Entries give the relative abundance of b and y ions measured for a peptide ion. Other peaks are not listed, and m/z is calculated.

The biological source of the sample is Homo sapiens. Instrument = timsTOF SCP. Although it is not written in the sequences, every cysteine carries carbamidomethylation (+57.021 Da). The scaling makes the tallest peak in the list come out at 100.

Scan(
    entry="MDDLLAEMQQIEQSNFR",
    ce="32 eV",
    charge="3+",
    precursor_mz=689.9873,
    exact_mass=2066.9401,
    mz_array=np.array([651.321, 659.307, 740.846, 780.363, 893.448, 1021.506, 1175.507]),
    intensity_array=np.array([69, 34, 100, 71, 18, 52, 8]),
    label=["y5", "b6", "y12++", "y6", "y7", "y8", "b10"]
)

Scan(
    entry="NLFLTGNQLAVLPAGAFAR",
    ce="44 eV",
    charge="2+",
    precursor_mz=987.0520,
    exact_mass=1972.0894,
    mz_array=np.array([375.203, 488.287, 589.334, 689.373, 760.399, 802.457, 901.525, 972.562, 1001.541, 1072.579]),
    intensity_array=np.array([75, 63, 68, 100, 44, 37, 75, 62, 28, 47]),
    label=["b3", "b4", "b5", "y7", "b7", "y8", "y9", "y10", "b9", "b10"]
)

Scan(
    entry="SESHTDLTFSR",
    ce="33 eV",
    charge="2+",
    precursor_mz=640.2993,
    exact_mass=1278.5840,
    mz_array=np.array([409.219, 441.173, 510.267, 542.221, 623.351, 657.247, 738.378, 839.426]),
    intensity_array=np.array([46, 31, 98, 56, 100, 46, 39, 68]),
    label=["y3", "b4", "y4", "b5", "y5", "b6", "y6", "y7"]
)

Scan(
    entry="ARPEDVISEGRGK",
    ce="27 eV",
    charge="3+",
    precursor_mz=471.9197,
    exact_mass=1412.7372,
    mz_array=np.array([317.169, 334.672, 360.235, 373.711, 417.257, 423.246, 454.241, 546.299, 569.268, 633.331, 634.323, 668.336, 746.416, 781.420, 868.452]),
    intensity_array=np.array([25, 29, 13, 29, 30, 16, 17, 37, 100, 78, 20, 47, 11, 10, 14]),
    label=["y6++", "b6++", "y3", "y7++", "y4", "y8++", "b4", "y5", "b5", "y6", "b12++", "b6", "y7", "b7", "b8"]
)

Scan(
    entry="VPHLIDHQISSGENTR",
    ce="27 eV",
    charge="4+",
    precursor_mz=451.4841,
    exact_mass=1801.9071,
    mz_array=np.array([276.167, 375.672, 390.210, 406.724, 432.215, 447.271, 470.754, 496.244, 519.252, 527.296, 570.812, 576.274, 663.306, 675.382, 750.338, 812.441]),
    intensity_array=np.array([67, 43, 63, 68, 52, 65, 80, 43, 51, 57, 92, 80, 41, 67, 49, 100]),
    label=["y2", "y7++", "y3", "b7++", "y8++", "b4", "b8++", "y9++", "y4", "b9++", "b10++", "y5", "y6", "b6", "y7", "b7"]
)

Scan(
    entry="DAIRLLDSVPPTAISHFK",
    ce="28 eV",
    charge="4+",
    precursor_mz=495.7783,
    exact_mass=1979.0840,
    mz_array=np.array([228.632, 294.181, 351.700, 399.229, 402.224, 431.240, 442.745, 450.751, 456.257, 499.277, 518.272, 569.341, 631.356, 682.425, 702.393, 706.383, 797.452, 803.441, 884.484, 900.494, 983.552]),
    intensity_array=np.array([38, 26, 47, 42, 18, 29, 17, 39, 27, 100, 45, 31, 50, 23, 5, 14, 35, 24, 22, 34, 19]),
    label=["b4++", "y2", "y6++", "b7++", "y7++", "y3", "b8++", "y8++", "b4", "y9++", "y4", "b5", "y5", "b6", "y6", "y13++", "b7", "y7", "b8", "y8", "b9"]
)

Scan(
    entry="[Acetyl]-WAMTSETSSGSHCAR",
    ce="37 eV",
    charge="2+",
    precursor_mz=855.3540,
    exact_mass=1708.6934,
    mz_array=np.array([543.246, 748.297, 849.345, 861.363, 962.411]),
    intensity_array=np.array([56, 54, 66, 44, 100]),
    label=["y4", "b6", "b7", "y8", "y9"]
)

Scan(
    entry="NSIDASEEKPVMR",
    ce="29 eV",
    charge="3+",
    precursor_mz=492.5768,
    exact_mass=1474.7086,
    mz_array=np.array([488.250, 501.230, 502.281, 523.769, 581.282, 630.376, 637.824, 759.418]),
    intensity_array=np.array([100, 72, 60, 92, 63, 32, 54, 71]),
    label=["y8++", "b5", "y4", "y9++", "y10++", "y5", "y11++", "y6"]
)

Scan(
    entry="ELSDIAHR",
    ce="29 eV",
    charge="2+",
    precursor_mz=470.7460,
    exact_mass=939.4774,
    mz_array=np.array([243.134, 312.178, 330.166, 383.215, 445.193, 496.299, 558.277, 611.326, 629.314, 698.358, 766.373, 811.442]),
    intensity_array=np.array([2, 27, 7, 31, 5, 50, 3, 44, 4, 100, 7, 7]),
    label=["b2", "y2", "b3", "y3", "b4", "y4", "b5", "y5", "b6", "y6", "b7", "y7"]
)

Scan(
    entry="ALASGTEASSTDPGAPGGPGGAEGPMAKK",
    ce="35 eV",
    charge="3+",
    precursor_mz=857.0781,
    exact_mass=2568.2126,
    mz_array=np.array([256.166, 380.705, 574.338, 627.319, 630.309, 701.346, 739.875, 788.378, 847.912, 891.428, 934.944, 1114.018, 1193.053, 1253.631, 1316.596]),
    intensity_array=np.array([91, 100, 93, 70, 81, 64, 88, 65, 94, 59, 89, 74, 71, 38, 77]),
    label=["b3", "y7++", "y5", "y14++", "b7", "b8", "y17++", "b9", "y19++", "y20++", "y21++", "y25++", "y27++", "y14", "b15"]
)

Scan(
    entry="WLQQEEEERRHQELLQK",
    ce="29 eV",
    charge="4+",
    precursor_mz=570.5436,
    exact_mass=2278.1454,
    mz_array=np.array([300.171, 501.340, 604.355, 685.330, 862.440, 926.469, 946.456, 1002.998]),
    intensity_array=np.array([65, 57, 90, 51, 80, 100, 49, 65]),
    label=["b2", "y4", "y9++", "b5", "y13++", "y14++", "b14++", "b15++"]
)

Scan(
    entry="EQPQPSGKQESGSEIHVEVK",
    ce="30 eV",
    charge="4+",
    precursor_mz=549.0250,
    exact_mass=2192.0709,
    mz_array=np.array([246.181, 258.108, 306.179, 362.721, 375.224, 426.714, 427.243, 470.759, 474.292, 499.269, 542.785, 607.307, 611.351, 627.292, 671.336, 724.326, 724.435, 763.894, 791.871, 807.410, 852.421, 853.478, 855.936, 940.510, 997.531, 1084.563, 1213.606]),
    intensity_array=np.array([35, 41, 50, 44, 100, 17, 59, 29, 46, 28, 72, 32, 44, 26, 31, 18, 32, 48, 38, 37, 49, 24, 57, 34, 39, 12, 23]),
    label=["y2", "b2", "y5++", "y6++", "y3", "b8++", "y7++", "y8++", "y4", "y9++", "y10++", "y11++", "y5", "b12++", "y12++", "b7", "y6", "y14++", "b15++", "y15++", "b8", "y7", "y16++", "y8", "y9", "y10", "y11"]
)

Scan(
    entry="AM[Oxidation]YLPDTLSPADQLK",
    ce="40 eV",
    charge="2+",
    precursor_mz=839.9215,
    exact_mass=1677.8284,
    mz_array=np.array([382.143, 388.255, 495.227, 592.280, 671.372, 707.307, 758.404, 808.355, 871.488, 921.439, 972.536, 1008.471, 1184.616]),
    intensity_array=np.array([100, 21, 64, 29, 39, 23, 16, 14, 20, 21, 14, 16, 8]),
    label=["b3", "y3", "b4", "b5", "y6", "b6", "y7", "b7", "y8", "b8", "y9", "b9", "y11"]
)